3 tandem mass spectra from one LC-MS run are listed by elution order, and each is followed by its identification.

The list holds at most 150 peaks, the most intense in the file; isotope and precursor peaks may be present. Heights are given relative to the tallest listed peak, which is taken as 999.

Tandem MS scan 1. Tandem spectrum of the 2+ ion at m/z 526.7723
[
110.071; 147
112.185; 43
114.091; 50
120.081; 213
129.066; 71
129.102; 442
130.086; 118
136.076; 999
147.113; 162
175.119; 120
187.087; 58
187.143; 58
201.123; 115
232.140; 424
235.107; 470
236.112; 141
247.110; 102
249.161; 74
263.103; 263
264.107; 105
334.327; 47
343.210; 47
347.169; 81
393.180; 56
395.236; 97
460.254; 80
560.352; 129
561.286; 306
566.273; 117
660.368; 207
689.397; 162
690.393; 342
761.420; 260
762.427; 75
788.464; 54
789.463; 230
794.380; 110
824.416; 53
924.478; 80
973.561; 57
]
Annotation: b2 at 129.066; immonium Y at 136.076; y1 at 175.119; y2 at 232.140; y3 at 347.169; b4 at 393.180; y4 at 460.254; y6 at 660.368; y7 at 761.420; y7 M+1 at 762.427; y8 at 924.478
Best candidate: GAYTVTLDGR, probability 99%

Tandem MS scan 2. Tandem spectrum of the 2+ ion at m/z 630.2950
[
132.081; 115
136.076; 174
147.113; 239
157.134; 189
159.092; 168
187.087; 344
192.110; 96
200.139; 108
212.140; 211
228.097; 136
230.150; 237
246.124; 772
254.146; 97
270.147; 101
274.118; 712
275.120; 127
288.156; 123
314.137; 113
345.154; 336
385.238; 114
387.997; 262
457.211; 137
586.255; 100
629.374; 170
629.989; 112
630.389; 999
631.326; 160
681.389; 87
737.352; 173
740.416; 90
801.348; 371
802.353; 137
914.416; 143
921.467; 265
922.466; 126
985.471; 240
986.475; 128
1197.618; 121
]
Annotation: immonium Y at 136.076; y1 at 147.113; immonium W at 159.092; a2 at 246.124; b2 at 274.118; b2 M+1 at 275.120; b3 at 345.154; y3 at 457.211; y4 at 586.255; y6-CH4SO at 737.352; y6 at 801.348; y6 M+1 at 802.353; y7 at 914.416; y8-CH4SO at 921.467; y8-CH4SO M+1 at 922.466; y8 at 985.471; y8 M+1 at 986.475
Best candidate: SWAISQEM(+15.99)YK with an M+1 precursor, probability 99%

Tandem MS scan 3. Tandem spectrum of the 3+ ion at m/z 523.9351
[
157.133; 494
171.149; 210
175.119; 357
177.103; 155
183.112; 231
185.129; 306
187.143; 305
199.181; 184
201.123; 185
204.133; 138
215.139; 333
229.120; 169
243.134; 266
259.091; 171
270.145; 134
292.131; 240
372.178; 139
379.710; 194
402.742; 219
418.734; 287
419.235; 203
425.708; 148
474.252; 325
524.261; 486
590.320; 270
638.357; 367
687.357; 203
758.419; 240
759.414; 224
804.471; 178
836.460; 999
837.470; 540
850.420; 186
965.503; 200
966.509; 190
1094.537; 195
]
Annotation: y1 at 175.119; b3 at 292.131; int LEE at 372.178; y7^2+ at 418.734; y7^2+ M+1 at 419.235; y8-H2O^2+ at 474.252; y5 at 638.357; y7 at 836.460; y7 M+1 at 837.470; y8 at 965.503; y8 M+1 at 966.509; y9 at 1094.537
Best candidate: SGFALEEPTTFSKR, probability 90%

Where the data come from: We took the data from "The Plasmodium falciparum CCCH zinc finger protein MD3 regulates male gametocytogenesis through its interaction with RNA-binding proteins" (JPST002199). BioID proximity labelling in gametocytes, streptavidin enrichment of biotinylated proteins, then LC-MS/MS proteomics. Conditions of this sample: organism: Plasmodium falciparum. The enzyme used for digestion was trypsin. These are HCD spectra.